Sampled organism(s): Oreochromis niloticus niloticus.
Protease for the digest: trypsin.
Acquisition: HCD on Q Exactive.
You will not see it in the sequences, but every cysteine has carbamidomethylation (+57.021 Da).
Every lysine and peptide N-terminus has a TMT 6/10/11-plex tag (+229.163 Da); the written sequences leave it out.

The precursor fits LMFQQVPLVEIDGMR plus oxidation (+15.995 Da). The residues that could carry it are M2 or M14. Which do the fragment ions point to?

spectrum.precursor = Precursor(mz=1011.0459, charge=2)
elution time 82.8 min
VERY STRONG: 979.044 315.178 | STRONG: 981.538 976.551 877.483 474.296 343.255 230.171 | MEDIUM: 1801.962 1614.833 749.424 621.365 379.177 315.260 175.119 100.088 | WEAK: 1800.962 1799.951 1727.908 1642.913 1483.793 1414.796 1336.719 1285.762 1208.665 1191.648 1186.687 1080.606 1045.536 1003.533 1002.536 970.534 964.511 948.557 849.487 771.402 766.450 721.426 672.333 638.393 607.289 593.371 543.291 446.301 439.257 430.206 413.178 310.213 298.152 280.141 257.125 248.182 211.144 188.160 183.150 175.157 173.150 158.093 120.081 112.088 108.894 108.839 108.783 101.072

The ions b2 at 474.296, b5 at 877.483 and b6 at 976.551 fit M14 and not M2. The modification sits at M14, so the peptide is LMFQQVPLVEIDGM[+15.9949]R.

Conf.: high
Peak annotations: {"immonium Q": 101.072, "immonium R-NH3": 112.088, "immonium F": 120.081, "y1-NH3": 158.093, "y1": 175.119, "int PL-CO": 183.150, "int PL": 211.144, "whole tag": 230.171, "int QQ": 257.125, "int VPL": 310.213, "y3-CH4SO": 315.178, "a1": 315.260, "b1": 343.255, "y3": 379.177, "y4-CH4SO": 430.206, "int PLVE": 439.257, "a2": 446.301, "b2": 474.296, "y5-CH4SO": 543.291, "a3": 593.371, "y5": 607.289, "b3": 621.365, "y6-CH4SO": 672.333, "a4": 721.426, "b4": 749.424, "y7-CH4SO": 771.402, "a5": 849.487, "b5": 877.483, "a6": 948.557, "b6": 976.551, "prec-CH4SO++": 979.044, "y9-CH4SO": 981.538, "prec-NH3++": 1002.536, "y9": 1045.536, "y10-CH4SO": 1080.606, "b8": 1186.687, "y11-CH4SO": 1208.665, "b9": 1285.762, "y12-CH4SO": 1336.719, "b10": 1414.796, "y13-CH4SO": 1483.793, "y14-CH4SO": 1614.833, "b12": 1642.913}